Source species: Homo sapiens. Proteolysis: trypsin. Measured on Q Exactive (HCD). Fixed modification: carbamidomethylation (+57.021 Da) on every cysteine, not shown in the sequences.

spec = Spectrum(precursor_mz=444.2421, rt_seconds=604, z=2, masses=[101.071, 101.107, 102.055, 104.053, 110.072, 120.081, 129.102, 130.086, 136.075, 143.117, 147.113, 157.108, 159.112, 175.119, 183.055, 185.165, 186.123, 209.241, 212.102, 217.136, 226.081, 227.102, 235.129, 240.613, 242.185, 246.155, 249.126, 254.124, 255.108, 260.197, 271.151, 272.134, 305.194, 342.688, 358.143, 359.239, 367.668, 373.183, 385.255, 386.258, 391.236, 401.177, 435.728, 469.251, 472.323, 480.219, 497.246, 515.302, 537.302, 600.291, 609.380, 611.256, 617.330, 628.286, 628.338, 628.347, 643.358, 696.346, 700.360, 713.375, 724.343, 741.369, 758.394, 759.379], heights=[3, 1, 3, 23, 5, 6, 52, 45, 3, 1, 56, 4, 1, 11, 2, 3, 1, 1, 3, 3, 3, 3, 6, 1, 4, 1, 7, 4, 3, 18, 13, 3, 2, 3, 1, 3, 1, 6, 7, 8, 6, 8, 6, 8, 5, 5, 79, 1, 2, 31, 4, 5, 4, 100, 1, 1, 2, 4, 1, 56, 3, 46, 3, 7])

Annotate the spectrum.
- y1, 147.113
- y2, 260.197
- y3, 391.236
- y5, 617.330
- b2, 271.151
- b4, 497.246
- b4^2, 249.126
- b5, 628.286
- b6, 741.369
- y1-H2O, 129.102
- y1-NH3, 130.086
- y2-H2O, 242.185
- b2-NH3, 254.124
- b4-NH3, 480.219
- b4-NH3^2, 240.613
- b5-NH3, 611.256
- b6-NH3, 724.343
- a4, 469.251
- a5, 600.291
- a6, 713.375
- parent-NH3^2, 435.728
- internal NP, 212.102
- internal PE, 227.102
- internal PEM, 358.143
- immonium K, 101.107
- immonium E, 102.055
- immonium M, 104.053

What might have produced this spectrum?
1. RNPEMLK | secure

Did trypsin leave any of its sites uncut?
Cleavage did not occur after R1; the total is 1.

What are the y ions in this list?
y1, y2, y3 and y5.